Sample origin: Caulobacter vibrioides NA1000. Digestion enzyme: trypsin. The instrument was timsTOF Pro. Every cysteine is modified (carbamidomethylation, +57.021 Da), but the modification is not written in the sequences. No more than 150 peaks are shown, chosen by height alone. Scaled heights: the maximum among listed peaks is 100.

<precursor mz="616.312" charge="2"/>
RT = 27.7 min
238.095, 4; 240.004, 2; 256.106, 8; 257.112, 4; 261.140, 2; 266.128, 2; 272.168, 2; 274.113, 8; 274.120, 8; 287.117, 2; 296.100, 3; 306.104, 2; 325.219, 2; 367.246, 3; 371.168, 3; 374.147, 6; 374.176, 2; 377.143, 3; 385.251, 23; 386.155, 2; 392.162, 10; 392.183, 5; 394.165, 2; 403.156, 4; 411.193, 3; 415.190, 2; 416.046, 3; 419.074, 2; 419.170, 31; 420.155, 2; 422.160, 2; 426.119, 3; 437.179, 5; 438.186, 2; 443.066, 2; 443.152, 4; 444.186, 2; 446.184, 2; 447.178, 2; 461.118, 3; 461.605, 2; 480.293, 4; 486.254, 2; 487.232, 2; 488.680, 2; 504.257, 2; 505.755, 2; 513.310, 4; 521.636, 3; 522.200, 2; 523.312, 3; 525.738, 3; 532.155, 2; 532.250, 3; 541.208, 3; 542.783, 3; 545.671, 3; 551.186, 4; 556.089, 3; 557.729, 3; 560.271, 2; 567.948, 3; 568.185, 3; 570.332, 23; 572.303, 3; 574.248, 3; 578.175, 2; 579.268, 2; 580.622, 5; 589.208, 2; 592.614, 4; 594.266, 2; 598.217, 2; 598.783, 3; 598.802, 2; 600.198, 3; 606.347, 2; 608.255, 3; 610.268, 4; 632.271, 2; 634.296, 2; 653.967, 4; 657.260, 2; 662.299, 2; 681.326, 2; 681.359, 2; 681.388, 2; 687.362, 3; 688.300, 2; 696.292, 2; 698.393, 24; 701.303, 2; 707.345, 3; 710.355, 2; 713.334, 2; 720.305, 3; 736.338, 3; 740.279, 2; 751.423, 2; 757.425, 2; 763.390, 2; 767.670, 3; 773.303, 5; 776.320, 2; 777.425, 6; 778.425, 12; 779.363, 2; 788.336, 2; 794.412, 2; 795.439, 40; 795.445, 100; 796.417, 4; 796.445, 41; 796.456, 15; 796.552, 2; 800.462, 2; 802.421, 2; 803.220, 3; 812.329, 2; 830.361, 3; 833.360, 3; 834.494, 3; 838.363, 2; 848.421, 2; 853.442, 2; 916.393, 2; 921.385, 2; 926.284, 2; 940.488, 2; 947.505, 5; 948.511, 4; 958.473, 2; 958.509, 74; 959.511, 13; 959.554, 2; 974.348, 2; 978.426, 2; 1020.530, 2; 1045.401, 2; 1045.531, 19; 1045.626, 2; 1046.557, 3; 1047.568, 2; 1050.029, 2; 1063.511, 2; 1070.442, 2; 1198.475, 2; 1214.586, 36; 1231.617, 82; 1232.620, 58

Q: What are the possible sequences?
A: WSYPQGQPLR
Est. probability: 0.99
Other possibilities: n/a

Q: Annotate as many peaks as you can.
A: 795.45 y7, 1231.62 prec, 958.51 y8, 1232.62 prec M+1, 796.45 y7 M+1, 419.17 b3-H2O, 698.39 y6, 570.33 y5, 385.25 y3, 1045.53 y9, 959.51 y8 M+1, 778.43 y7-NH3, 256.11 b2-H2O, 274.12 b2, 437.18 b3, 513.31 y4, 367.25 y3-H2O, 438.19 b3 M+1, 662.30 b5, 701.30 b6-H2O, 634.30 a5, 681.36 y6-NH3

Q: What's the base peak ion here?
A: The ion at m/z 795.445 is y7, corresponding to the last 7 residues (PQGQPLR), charge 1+.

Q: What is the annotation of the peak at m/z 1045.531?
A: Peak at m/z 1045.531, assigned y9: the last 9 residues (SYPQGQPLR), charge 1+.